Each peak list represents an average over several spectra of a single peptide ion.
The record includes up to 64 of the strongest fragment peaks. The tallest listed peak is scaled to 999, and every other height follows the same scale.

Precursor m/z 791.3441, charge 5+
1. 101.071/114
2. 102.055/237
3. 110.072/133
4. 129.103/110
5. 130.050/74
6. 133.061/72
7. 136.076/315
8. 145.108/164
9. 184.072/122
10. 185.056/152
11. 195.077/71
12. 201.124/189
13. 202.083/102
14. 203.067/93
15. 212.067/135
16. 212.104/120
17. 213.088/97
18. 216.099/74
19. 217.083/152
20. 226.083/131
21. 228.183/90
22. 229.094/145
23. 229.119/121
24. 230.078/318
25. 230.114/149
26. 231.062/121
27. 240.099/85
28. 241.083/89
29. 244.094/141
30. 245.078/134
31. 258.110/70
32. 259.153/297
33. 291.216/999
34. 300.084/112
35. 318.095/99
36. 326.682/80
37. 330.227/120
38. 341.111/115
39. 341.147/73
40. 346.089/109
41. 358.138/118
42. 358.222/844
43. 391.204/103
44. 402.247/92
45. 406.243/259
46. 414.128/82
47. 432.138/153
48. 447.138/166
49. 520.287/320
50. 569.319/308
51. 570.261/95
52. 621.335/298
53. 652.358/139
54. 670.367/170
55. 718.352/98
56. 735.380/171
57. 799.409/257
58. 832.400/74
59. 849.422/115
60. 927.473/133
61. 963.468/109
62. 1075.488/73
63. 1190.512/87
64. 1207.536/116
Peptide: [iTRAQ4plex]-NVPNTEQNDQETQTDDDINDSDIDENNNTNDK[iTRAQ4plex] - high
Modifications: an iTRAQ 4-plex tag on the N-terminus and an iTRAQ 4-plex tag on K32; Elemental formula: C149[13C]6H242N46[15N]2O73; Theoretical neutral mass: 3951.6842 Da; Matched intensity: 80%; Bonds covered: 14 of 31
Peak identities:
- 101.071: Q immonium
- 102.055: E immonium
- 145.108: tag ion
- 185.056: internal DS-H2O
- 201.124: internal DI-CO
- 202.083: internal ND-CO
- 203.067: internal DS
- 212.104: internal PN
- 216.099: internal NT
- 217.083: internal TD
- 229.094: internal NN
- 229.119: internal DI
- 230.078: internal ND
- 230.114: internal TQ
- 231.062: internal DD
- 240.099: internal EQ-H2O
- 244.094: internal DQ
- 245.078: internal DE
- 258.110: internal EQ
- 259.153: b(1)
- 291.216: y(1)
- 300.084: internal DSD-H2O
- 318.095: internal DSD
- 330.227: a(2)
- 346.089: internal DDD
- 358.138: internal QND
- 358.222: b(2)
- 406.243: y(2)
- 432.138: internal NDSD
- 447.138: internal TDDD
- 520.287: y(3)
- 569.319: b(4)
- 570.261: internal PNTEQ
- 621.335: y(4)
- 652.358: b(5)-H2O
- 670.367: b(5)
- 735.380: y(5)
- 799.409: b(6)
- 832.400: y(6)-NH3
- 849.422: y(6)
- 927.473: b(7)
- 963.468: y(7)
- 1075.488: y(8)-NH3
- 1190.512: y(9)-NH3
- 1207.536: y(9)

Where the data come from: In terms of species, the sample is from Plasmodium falciparum. Precursors were fragmented using HCD.